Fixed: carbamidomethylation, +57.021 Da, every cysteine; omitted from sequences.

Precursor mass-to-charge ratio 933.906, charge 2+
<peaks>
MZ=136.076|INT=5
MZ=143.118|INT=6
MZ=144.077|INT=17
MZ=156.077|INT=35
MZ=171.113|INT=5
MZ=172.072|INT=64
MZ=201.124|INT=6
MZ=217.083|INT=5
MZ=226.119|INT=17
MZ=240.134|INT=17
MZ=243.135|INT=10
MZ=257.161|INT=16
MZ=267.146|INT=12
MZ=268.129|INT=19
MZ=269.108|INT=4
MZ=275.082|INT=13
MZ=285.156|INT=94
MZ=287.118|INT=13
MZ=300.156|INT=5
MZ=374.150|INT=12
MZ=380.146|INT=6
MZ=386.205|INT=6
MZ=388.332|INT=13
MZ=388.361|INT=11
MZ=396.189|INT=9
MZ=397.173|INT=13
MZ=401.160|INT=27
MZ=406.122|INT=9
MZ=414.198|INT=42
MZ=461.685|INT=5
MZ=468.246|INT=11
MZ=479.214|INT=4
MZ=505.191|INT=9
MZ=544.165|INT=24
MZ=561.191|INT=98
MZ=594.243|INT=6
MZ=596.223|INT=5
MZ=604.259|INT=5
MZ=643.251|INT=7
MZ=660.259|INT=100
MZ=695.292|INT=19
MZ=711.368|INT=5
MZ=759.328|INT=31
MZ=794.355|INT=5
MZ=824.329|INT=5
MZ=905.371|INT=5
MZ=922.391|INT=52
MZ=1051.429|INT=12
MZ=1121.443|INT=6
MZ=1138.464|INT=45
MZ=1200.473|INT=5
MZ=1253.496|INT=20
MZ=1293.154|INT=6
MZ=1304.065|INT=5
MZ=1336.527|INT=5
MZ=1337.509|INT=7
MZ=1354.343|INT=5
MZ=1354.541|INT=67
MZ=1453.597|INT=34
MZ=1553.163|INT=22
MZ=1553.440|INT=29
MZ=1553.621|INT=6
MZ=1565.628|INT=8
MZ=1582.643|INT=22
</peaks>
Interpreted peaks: [(156.08, "y1"), (287.12, "y2"), (401.16, "y3"), (561.19, "y4"), (660.26, "y5"), (759.33, "y6"), (922.39, "y7"), (1051.43, "y8"), (1138.46, "y9"), (1253.50, "y10"), (1354.54, "y11"), (1453.60, "y12"), (1582.64, "y13"), (172.07, "b2"), (285.16, "b3"), (414.20, "b4"), (269.11, "y2-H2O"), (544.17, "y4-NH3"), (905.37, "y7-NH3"), (1121.44, "y9-NH3"), (1336.53, "y11-H2O"), (1337.51, "y11-NH3"), (1565.63, "y13-NH3"), (267.15, "b3-H2O"), (268.13, "b3-NH3"), (396.19, "b4-H2O"), (397.17, "b4-NH3"), (144.08, "a2"), (257.16, "a3"), (386.21, "a4"), (143.12, "internal GI-CO"), (171.11, "internal GI"), (201.12, "internal VT"), (217.08, "internal TD"), (243.14, "internal IE"), (275.08, "internal CN"), (300.16, "internal GIE"), (374.15, "internal VCN"), (380.15, "internal SEY"), (406.12, "internal CNM"), (479.21, "internal SEYV"), (505.19, "internal VCNM"), (136.08, "imm(Y)")]
Top hit: NGIEVTDSEYVVCNMH
Confidence: confident
Other candidates: n/a
Chemical formula: C77H119N21O29S2 | Calculated monoisotopic mass: 1865.7924 Da | Bonds covered: 14 of 15 | Neutral mass: 1865.797 Da | Order not fixed by the main ion series: N1-G2

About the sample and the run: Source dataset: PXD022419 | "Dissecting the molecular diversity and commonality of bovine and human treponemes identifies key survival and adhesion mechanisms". For digestion, trypsin was used. Source instrument: Q Exactive.